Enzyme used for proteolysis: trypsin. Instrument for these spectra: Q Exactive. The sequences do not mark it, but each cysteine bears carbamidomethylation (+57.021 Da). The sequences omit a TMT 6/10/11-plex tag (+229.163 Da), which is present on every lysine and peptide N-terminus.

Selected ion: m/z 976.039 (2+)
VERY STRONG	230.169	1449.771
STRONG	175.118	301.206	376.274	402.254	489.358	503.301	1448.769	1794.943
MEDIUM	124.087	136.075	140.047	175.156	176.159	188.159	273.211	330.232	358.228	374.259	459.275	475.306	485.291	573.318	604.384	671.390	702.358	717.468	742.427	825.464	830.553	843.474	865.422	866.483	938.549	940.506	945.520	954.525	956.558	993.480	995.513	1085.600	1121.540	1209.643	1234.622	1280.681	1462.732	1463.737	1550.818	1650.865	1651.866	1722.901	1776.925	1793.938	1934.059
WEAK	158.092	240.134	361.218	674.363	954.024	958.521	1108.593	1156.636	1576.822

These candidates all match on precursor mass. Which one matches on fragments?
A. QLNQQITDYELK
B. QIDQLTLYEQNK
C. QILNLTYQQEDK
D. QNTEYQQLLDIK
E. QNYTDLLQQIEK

Choose D, QNTEYQQLLDIK.

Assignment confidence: 90%
Peak labels:
  230.169 tag ion
  489.358 y_2
  376.274 y_1
  358.228 b_1
  702.358 b_4
  604.384 y_3
  865.422 b_5
  1121.540 b_7
  993.480 b_6
  717.468 y_4
  136.075 imm(Y)
  1462.732 b_10
  330.232 a_1
  573.318 b_3
  1234.622 b_8
  830.553 y_5
  674.363 a_4